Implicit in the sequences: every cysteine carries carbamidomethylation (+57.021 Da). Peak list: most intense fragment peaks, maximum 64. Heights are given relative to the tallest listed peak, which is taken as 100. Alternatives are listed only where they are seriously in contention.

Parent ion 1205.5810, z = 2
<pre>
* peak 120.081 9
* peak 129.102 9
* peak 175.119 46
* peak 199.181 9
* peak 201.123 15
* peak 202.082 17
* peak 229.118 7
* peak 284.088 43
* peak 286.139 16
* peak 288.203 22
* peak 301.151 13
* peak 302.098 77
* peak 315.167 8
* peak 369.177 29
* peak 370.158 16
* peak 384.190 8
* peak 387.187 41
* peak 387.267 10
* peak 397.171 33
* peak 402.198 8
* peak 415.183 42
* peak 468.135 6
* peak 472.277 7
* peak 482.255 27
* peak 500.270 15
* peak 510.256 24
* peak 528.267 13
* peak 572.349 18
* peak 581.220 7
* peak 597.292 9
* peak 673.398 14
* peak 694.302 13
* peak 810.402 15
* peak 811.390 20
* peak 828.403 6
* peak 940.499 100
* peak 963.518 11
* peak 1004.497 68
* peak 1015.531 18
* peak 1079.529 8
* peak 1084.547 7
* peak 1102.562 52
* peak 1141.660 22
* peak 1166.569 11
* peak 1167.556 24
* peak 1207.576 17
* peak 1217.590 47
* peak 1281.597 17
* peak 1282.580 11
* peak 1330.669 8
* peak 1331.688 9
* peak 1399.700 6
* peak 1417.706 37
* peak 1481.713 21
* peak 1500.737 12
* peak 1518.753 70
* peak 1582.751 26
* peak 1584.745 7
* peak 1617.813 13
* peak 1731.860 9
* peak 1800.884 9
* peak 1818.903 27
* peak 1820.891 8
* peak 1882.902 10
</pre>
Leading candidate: EGDLISNVTSIDSGW[Oxidation]M[Oxidation]TGQVLR
How sure: likely
Alternative assignments: none found
Identified fragments: 175.12 [y(1)], 288.20 [y(2)], 387.27 [y(3)], 572.35 [y(5)], 673.40 [y(6)], 1079.53 [y(9)], 1166.57 [y(10)], 1281.60 [y(11)], 1481.71 [y(13)], 1582.75 [y(14)], 1882.90 [y(17)], 302.10 [b(3)], 415.18 [b(4)], 528.27 [b(5)], 828.40 [b(8)], 1004.50 [y(8)-H2O], 1015.53 [y(9)-CH4SO], 1102.56 [y(10)-CH4SO], 1217.59 [y(11)-CH4SO], 1330.67 [y(12)-CH4SO], 1417.71 [y(13)-CH4SO], 1518.75 [y(14)-CH4SO], 1617.81 [y(15)-CH4SO], 1731.86 [y(16)-CH4SO], 1818.90 [y(17)-CH4SO], 284.09 [b(3)-H2O], 397.17 [b(4)-H2O], 510.26 [b(5)-H2O], 597.29 [b(6)-H2O], 810.40 [b(8)-H2O], 811.39 [b(8)-NH3], 387.19 [a(4)], 500.27 [a(5)], 201.12 [internal IS], 202.08 [internal SN], 229.12 [internal DL], 286.14 [internal GDL], 301.15 [internal SNV], 315.17 [internal ISN], 402.20 [internal SNVT]

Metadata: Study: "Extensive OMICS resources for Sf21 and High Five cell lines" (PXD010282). Species in the dataset: Spodoptera frugiperda and Trichoplusia ni. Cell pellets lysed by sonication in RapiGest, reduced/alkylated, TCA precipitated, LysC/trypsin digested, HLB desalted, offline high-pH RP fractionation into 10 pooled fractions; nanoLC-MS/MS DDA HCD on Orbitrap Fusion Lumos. Conditions of this sample: strain: Sf21; material: cells; extract: tryptic peptides, high pH reversed-phase prefractionated; method: MaxQuant Andromeda peak list, HCD FTMS. Enzyme used for proteolysis: trypsin. The software merged each recognised isotope cluster into one peak at charge 1.